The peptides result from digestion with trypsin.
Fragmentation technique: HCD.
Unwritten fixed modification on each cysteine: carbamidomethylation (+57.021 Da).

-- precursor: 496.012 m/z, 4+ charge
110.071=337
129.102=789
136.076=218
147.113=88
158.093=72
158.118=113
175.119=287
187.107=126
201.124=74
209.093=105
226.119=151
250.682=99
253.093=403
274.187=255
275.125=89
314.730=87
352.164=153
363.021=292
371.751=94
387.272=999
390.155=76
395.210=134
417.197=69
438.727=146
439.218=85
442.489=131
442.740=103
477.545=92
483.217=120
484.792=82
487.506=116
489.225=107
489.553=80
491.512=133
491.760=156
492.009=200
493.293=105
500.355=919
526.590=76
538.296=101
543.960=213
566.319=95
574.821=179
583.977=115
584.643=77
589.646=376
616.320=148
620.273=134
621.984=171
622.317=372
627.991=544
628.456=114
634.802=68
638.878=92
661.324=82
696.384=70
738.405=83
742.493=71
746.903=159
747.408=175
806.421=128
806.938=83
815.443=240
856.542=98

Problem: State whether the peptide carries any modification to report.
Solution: No.

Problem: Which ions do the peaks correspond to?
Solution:
175.119 → y1 +R
274.187 → y2 +V
387.272 → y3 +I
500.355 → y4 +L
250.682 → y4^2
628.456 → y5 +K
314.730 → y5^2
742.493 → y6 +N
371.751 → y6^2
856.542 → y7 +N
493.293 → y8^2 +E
574.821 → y9^2 +Y
638.878 → y10^2 +K
696.384 → y11^2 +D
746.903 → y12^2 +T
815.443 → y13^2 +H
543.960 → y13^3
589.646 → y14^3 +H
442.489 → y14^4
627.991 → y15^3 +D
352.164 → b3 +VDH
489.225 → b4 +H
417.197 → b7^2 +TDK
620.273 → b10^2 +YEN
158.093 → y1-17
566.319 → y9-17^2
738.405 → y12-17^2
806.421 → y13-18^2
806.938 → y13-17^2
187.107 → a2
491.512 → p-18^4
491.760 → p-17^4
253.093 → internal DH
275.125 → internal HH
390.155 → internal DHH
110.071 → imm(H)
136.076 → imm(Y)
442.740 → y14^4 isotope
492.009 → p-17^4 isotope
747.408 → y12^2 isotope

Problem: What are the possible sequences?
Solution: VDHHTDKYENNKLIVR - 0.99